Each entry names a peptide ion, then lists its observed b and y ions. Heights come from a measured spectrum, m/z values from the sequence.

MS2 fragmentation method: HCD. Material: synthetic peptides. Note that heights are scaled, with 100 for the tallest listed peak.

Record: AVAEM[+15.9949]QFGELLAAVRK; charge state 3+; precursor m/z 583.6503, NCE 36
147.113 4 y1
171.113 49 b2
237.163 1 y4^2
242.150 14 b3
272.682 8 y5^2
303.214 12 y2
329.224 7 y6^2
371.193 2 b4
385.766 1 y7^2
402.282 15 y3
473.319 43 y4
478.798 5 y9^2
544.357 100 y5
552.332 7 y10^2
616.362 5 y11^2
646.286 4 b6
657.441 61 y6
689.879 14 y12^2
754.401 4 y13^2
770.525 32 y7
789.919 10 y14^2
899.567 12 y8
956.589 68 y9
979.419 6 b9
1103.657 39 y10
1231.716 12 y11

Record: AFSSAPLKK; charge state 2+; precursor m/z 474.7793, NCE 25
147.113 12 y1
219.113 35 b2
243.176 1 y4^2
275.208 3 y2
306.145 7 b3
365.727 18 y7^2
388.292 1 y3
393.177 1 b4
439.261 26 y8^2
464.214 2 b5
485.345 16 y4
556.382 14 y5
561.267 1 b6
643.414 20 y6
674.351 1 b7
730.446 100 y7
802.446 2 b8
877.514 2 y8

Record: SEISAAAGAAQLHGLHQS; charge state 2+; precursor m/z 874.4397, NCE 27
217.082 38 b2
234.108 10 y2
330.166 15 b3
371.167 24 y3
417.198 17 b4
484.251 4 y4
488.235 13 b5
531.278 9 y10^2
541.273 48 y5
559.272 25 b6
559.789 7 y11^2
595.307 13 y12^2
630.309 17 b7
630.826 19 y13^2
666.344 14 y14^2
678.332 37 y6
687.331 10 b8
709.860 43 y15^2
757.889 35 b16^2
766.402 44 y16^2
791.416 22 y7
821.918 38 b17^2
829.405 9 b10
919.474 17 y8
957.464 4 b11
990.512 44 y9
1061.549 23 y10
1070.548 3 b12
1118.570 100 y11
1189.607 77 y12
1207.607 21 b13
1260.644 48 y13
1331.682 14 y14
1377.712 11 b15
1418.714 19 y15
1514.771 4 b16

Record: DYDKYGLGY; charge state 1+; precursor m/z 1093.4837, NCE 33
182.081 3 y1
239.103 10 y2
279.098 41 b2
352.187 5 y3
394.124 39 b3
409.208 2 y4
522.219 27 b4
572.271 11 y5
685.283 100 b5
700.366 29 y6
742.304 67 b6
815.393 11 y7
855.388 31 b7
912.410 9 b8
978.457 5 y8

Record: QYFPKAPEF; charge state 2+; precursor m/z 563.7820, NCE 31
166.086 69 y1
292.129 29 b2
295.129 6 y2
344.687 23 y6^2
392.182 100 y3
439.198 20 b3
463.219 34 y4
591.314 23 y5
688.366 100 y6
835.435 39 y7

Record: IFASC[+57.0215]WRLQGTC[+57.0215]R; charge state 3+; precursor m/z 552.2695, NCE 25
175.119 2 y1
261.160 13 b2
332.197 2 b3
445.735 1 y7^2
493.219 1 y4
538.775 3 y8^2
618.790 4 y9^2
662.306 20 y10^2
697.824 100 y11^2
771.359 36 y12^2

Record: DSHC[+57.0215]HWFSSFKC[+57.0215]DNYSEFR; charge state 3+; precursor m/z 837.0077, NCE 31
175.119 22 y1
322.187 22 y2
340.125 21 b3
500.156 22 b4
538.262 18 y4
637.215 46 b5
701.325 37 y5
770.330 22 y12^2
815.368 54 y6
843.865 16 y13^2
930.395 62 y7
936.904 13 y14^2
970.362 18 b7
1005.434 23 y15^2
1090.426 100 y8
1218.521 41 y9

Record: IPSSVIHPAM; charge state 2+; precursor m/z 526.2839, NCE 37
150.058 21 y1
211.144 23 b2
221.095 11 y2
298.176 5 b3
318.148 91 y3
455.207 36 y4
469.742 63 y9^2
484.277 28 b5
568.291 16 y5
597.361 12 b6
667.360 8 y6
734.420 5 b7
754.392 40 y7
841.424 100 y8
938.476 24 y9

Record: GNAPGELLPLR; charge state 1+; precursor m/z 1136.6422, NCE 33
175.119 87 y1
385.256 77 y3
498.340 34 y4
526.226 21 b6
611.424 100 y5
639.310 57 b7
752.394 77 b8
894.541 45 y8
965.578 24 y9

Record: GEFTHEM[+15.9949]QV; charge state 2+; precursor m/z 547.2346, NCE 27
118.086 22 y1
187.071 94 b2
246.145 25 y2
334.140 13 b3
393.180 12 y3
424.666 26 b7^2
435.187 6 b4
454.203 16 y7^2
488.695 48 b8^2
522.223 3 y4
572.246 11 b5
659.282 12 y5
701.289 27 b6
760.329 27 y6
848.324 100 b7
907.398 71 y7
976.383 66 b8

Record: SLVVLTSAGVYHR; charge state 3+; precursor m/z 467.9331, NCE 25
175.119 7 y1
201.123 100 b2
300.192 37 b3
312.178 6 y2
316.169 4 y5^2
351.688 7 y6^2
395.204 15 y7^2
399.260 5 b4
445.728 48 y8^2
475.241 20 y3
502.270 97 y9^2
551.804 77 y10^2
574.310 6 y4
601.338 94 y11^2
631.331 45 y5
702.368 25 y6
789.400 46 y7
890.448 63 y8
1003.532 30 y9

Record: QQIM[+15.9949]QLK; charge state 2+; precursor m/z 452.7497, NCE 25
147.113 45 y1
257.124 11 b2
260.197 26 y2
324.691 24 y5^2
388.255 32 y3
517.244 9 b4
535.291 100 y4
648.375 83 y5
758.387 3 b6
776.433 6 y6

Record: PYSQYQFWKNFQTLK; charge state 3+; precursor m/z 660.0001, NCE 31
147.113 60 y1
260.197 30 y2
261.123 61 b2
348.155 16 b3
361.245 27 y3
439.758 10 y7^2
476.214 17 b4
489.303 8 y4
532.798 9 y8^2
606.332 13 y9^2
636.372 12 y5
639.277 15 b5
670.362 9 y10^2
671.814 6 b10^2
750.414 36 y6
751.893 21 y11^2
767.336 15 b6
815.922 13 y12^2
859.438 100 y13^2
878.509 29 y7
914.404 10 b7
916.444 7 b14^2
940.970 57 y14^2
1064.589 23 y8
1211.657 16 y9
1502.779 6 y11

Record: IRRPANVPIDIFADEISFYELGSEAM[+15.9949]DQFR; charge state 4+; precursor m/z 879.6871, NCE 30
175.119 25 y1
175.120 25 b4^3
283.140 12 y4^2
322.187 14 y2
450.246 28 y3
565.273 21 y4
566.833 60 b10^2
585.266 7 y10^2
623.375 31 b11^2
696.909 32 b12^2
712.308 18 y5
732.428 27 b13^2
783.345 40 y6
789.941 97 b14^2
820.769 5 b21^3
854.462 100 b15^2
911.005 31 b16^2
912.388 15 y7
954.521 55 b17^2
999.420 26 y8
1028.055 64 b18^2
1056.442 84 y9
1109.586 29 b19^2
1132.659 14 b10
1169.526 25 y10
1174.108 66 b20^2
1230.650 8 b21^2
1259.160 6 b22^2
1298.568 17 y11